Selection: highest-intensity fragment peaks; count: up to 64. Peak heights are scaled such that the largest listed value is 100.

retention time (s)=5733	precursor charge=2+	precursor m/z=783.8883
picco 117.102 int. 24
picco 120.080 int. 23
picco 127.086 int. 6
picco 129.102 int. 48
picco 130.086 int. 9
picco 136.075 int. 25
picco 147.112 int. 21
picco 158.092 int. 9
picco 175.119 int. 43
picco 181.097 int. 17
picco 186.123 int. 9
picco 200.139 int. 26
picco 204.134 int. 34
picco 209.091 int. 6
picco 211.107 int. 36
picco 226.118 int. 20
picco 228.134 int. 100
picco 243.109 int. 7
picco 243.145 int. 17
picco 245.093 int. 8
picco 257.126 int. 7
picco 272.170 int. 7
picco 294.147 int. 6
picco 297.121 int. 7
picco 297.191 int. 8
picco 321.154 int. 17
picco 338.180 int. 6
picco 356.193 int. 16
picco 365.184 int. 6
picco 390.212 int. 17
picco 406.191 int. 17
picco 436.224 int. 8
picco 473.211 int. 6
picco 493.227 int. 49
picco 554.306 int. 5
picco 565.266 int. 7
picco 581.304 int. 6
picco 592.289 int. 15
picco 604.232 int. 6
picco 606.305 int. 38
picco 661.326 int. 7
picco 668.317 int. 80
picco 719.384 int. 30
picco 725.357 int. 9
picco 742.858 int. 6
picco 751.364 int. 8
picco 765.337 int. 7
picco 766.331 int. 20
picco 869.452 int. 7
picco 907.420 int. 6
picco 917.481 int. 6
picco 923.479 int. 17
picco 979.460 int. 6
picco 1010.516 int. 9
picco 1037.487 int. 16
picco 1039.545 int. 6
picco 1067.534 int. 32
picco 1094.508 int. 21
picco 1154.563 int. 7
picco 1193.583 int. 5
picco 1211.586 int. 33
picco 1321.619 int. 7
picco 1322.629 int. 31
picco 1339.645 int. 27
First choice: VQQGSGSGFILSSDGK
Estimated probability: 99%
Modifications: none
Molecular formula: C66H107N19O25
Mass error: -4.1 ppm
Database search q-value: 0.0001
Order taken from the database: V1-Q2, G8-F9, S13-D14
Peak annotations:
mz,ion
120.080,immonium F
129.102,y1-H2O
130.086,y1-NH3
147.112,y1
186.123,y2-H2O
200.139,a2
204.134,y2
211.107,b2-NH3
228.134,b2
257.126,internal-QQ
338.180,b3-H2O
356.193,b3
406.191,y4
493.227,y5
606.305,y6
661.326,y14-H2O(2+)
719.384,y7
725.357,y15-H2O(2+)
923.479,y9
1010.516,y10
1067.534,y11
1154.563,y12
1193.583,y13-H2O
1211.586,y13
1321.619,y14-H2O
1322.629,y14-NH3
1339.645,y14

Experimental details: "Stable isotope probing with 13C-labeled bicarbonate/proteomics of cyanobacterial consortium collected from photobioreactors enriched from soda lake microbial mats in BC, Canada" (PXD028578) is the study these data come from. Sample details: organism: cyanobacterial consortium (Candidatus Phormidium alkaliphilum with heterotrophic bacteria); material: cell pellet; treatment: 13C-bicarbonate (2% 13C); setting: stirred photobioreactor, 16:8 h light:dark. Digestion: trypsin. The spectra come from Q Exactive, and fragmentation was by HCD.